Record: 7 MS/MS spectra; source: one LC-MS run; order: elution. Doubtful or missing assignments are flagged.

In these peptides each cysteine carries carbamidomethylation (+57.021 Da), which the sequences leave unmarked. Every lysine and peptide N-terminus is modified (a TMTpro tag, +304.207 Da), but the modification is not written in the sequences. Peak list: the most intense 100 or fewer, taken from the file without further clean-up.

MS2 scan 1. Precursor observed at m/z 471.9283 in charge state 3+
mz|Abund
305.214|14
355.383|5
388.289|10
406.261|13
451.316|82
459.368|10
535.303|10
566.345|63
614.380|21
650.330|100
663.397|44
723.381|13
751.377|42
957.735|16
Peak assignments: y1 at 451.316 | y2 at 566.345 | y3 at 663.397 | b1 at 406.261 | b2 at 535.303 | b3 at 650.330 | b4 at 751.377 | a4 at 723.381 | intact tag at 305.214
Candidates:
1) TEDTPDK - very strong, 99%
Source protein: Nuclear pore complex protein Nup50 (NUP50, Q9UKX7)
Neutral mass: 1412.763 Da
Order not shown by the fragments: none

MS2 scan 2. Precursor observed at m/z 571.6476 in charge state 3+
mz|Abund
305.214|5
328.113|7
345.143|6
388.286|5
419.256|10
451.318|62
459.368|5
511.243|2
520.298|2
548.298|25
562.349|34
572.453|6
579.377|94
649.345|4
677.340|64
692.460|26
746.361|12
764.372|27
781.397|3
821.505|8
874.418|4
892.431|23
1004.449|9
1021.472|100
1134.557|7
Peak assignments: y1 at 451.318 | y2 at 579.377 | y3 at 692.460 | y4 at 821.505 | b1 at 419.256 | b2 at 548.298 | b3 at 677.340 | b4 at 764.372 | b5 at 892.431 | b6 at 1021.472 | b7 at 1134.557 | y2-NH3 at 562.349 | b4-H2O at 746.361 | b5-H2O at 874.418 | b6-NH3 at 1004.449 | a2 at 520.298 | a3 at 649.345 | intact tag at 305.214
Candidates:
1) NEESQEIQK - very strong, 99%
Source protein: Rho-associated protein kinase 2 (ROCK2, O75116)
Neutral mass: 1711.921 Da
Order not shown by the fragments: none

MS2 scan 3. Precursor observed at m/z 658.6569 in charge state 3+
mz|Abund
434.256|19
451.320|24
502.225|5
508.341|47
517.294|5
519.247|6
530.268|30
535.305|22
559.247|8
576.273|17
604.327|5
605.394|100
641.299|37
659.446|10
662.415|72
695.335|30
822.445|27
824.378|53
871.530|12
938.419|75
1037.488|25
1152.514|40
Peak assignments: y1 at 451.320 | y2 at 508.341 | y3 at 605.394 | y4 at 662.415 | y5 at 822.445 | b1 at 434.256 | b2 at 535.305 | b3 at 695.335 | b4 at 824.378 | b5 at 938.419 | b6 at 1037.488 | b7 at 1152.514 | b2-H2O at 517.294
Candidates:
1) ETCENVDCGPGK - very strong, 99%
Source protein: Follistatin (FST, P19883)
Neutral mass: 1972.949 Da
Order not shown by the fragments: none

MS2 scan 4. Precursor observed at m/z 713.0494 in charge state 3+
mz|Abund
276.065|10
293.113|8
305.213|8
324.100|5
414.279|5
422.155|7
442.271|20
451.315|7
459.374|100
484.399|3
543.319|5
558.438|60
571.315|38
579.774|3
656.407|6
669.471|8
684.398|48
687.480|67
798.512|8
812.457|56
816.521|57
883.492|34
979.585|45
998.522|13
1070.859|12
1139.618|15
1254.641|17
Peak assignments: no assignments
Candidates: unknown
Neutral mass: 2136.126 Da

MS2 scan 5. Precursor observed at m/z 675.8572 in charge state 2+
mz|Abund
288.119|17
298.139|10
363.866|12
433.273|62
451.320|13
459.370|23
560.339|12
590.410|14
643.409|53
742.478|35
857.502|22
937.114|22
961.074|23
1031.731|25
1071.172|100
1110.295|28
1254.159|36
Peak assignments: b1 at 433.273 | b3 at 643.409 | b4 at 742.478 | b5 at 857.502 | y3-H2O at 288.119
Candidates:
1) QPIVDTSAES - strong, 90%
Source protein: Rapamycin-insensitive companion of mTOR (RICTOR, Q6R327)
Neutral mass: 1349.700 Da
Order not shown by the fragments: P2-I3, T6-S10

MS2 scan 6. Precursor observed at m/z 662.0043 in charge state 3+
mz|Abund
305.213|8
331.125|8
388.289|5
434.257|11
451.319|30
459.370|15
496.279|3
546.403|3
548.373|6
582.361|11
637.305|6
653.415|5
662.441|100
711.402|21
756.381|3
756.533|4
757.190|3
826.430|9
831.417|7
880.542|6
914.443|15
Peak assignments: y1 at 451.319 | y2 at 582.361 | y3 at 711.402 | y4 at 826.430 | b1 at 434.257 | b7^2+ at 637.305 | b4-NH3 at 831.417 | intact tag at 305.213
Candidates:
1) EEREYFDEMK - strong, 95%
Source protein: Sorting nexin-7 (SNX7, Q9UNH6)
Neutral mass: 1982.991 Da
Order not shown by the fragments: E2-F6

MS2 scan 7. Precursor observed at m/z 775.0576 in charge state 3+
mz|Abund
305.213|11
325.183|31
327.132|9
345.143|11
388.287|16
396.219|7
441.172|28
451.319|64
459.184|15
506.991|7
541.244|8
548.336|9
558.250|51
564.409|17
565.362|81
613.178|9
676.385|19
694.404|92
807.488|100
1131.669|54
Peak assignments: no assignments
Candidates: no confident match
Neutral mass: 2322.151 Da

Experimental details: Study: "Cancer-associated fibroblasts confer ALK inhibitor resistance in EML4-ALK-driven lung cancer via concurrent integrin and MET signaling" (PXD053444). Biological source: Homo sapiens. Recorded for this sample: run type: fraction series; extract: whole proteome (no phospho-enrichment); tmt channels: vehicle (DMSO) or ALK inhibitor (AL1), monoculture or coculture with fibroblasts, 4 replicates each; fraction: 05. Digest: trypsin. Run on Q Exactive.